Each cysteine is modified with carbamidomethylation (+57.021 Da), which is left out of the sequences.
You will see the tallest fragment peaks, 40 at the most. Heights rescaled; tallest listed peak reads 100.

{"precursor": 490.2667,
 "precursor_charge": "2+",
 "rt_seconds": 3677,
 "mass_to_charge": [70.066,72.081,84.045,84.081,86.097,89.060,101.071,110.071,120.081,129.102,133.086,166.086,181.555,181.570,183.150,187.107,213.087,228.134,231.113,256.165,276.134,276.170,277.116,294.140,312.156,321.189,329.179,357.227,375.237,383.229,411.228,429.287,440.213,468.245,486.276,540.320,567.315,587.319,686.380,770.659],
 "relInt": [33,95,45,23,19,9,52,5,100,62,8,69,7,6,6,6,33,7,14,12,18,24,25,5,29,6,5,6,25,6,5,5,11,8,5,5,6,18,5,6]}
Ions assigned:
y(1) +F: 166.09
y(2) +Q: 294.14
b(2) +FK: 276.17
b(3) +V: 375.24
b(5) +PD: 587.32
b(6) +V: 686.38
y(2)-H2O: 276.13
y(2)-NH3: 277.12
b(3)-H2O: 357.23
b(4)-NH3++: 228.13
int PD: 213.09
int VPD: 312.16
int PDVQ: 440.21
P immonium: 70.07
V immonium: 72.08
Q-NH3 immonium: 84.05
K-NH3 immonium: 84.08
Q immonium: 101.07
F immonium: 120.08
Putative peptide: FKVPDVQF
Match confidence: 98%
Other possibilities: none
Mods: none
Molecular formula: C48H70N10O12
Precursor mass error: +1.4 ppm
Cleavages seen: 5 of 7
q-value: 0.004
Taxon: Mus musculus
Observed mass: 978.519 Da

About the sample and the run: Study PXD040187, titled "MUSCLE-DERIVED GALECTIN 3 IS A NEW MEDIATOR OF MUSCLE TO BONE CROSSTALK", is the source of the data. Sample organism: Mus musculus. Protein cleavage by trypsin. The experiment used Q Exactive as its mass spectrometer.